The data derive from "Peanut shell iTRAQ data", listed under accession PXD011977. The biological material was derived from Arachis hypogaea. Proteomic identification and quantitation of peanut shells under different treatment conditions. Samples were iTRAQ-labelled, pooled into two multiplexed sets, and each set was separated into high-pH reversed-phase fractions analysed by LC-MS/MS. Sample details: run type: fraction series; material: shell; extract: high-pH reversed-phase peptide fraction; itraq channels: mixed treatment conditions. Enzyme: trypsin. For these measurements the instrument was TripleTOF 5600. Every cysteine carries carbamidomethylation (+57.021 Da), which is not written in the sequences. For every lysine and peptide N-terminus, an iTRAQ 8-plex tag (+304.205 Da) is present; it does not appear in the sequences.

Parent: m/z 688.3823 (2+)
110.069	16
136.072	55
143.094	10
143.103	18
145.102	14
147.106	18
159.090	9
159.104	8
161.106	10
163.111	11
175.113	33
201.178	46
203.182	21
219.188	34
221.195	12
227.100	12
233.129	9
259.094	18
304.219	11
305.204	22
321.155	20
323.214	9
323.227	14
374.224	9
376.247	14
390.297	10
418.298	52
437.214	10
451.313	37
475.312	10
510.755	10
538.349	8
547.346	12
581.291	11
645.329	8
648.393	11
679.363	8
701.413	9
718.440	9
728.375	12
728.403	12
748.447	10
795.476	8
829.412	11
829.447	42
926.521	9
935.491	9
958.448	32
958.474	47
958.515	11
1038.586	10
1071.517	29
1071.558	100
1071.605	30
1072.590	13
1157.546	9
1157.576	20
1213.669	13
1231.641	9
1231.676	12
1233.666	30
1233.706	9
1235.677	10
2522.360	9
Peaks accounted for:
  728.375 y6
  829.412 y7 +T
  958.474 y8 +E
  418.298 b1 +L
  547.346 b2 +E
  648.393 b3 +T
  795.476 b4 +F
  1038.586 b7 +SGV
  321.155 y2-NH3
  390.297 a1
ID: LETFSGVYR
Match probability: 0.99
PTMs: only the fixed ones; Molecular formula: C56[13C]7H98N15[15N]O18; Calculated mass: 1374.7450 Da; Intensity explained: 17%; Backbone bonds with an ion: 5 of 8; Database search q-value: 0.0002; From protein: 40S ribosomal protein S7 (Ahy_A04g017107, A0A445DA11); Species: Arachis hypogaea; Neutral mass: 1374.750 Da; Residues the ladder does not order: S5-V7, Y8-R9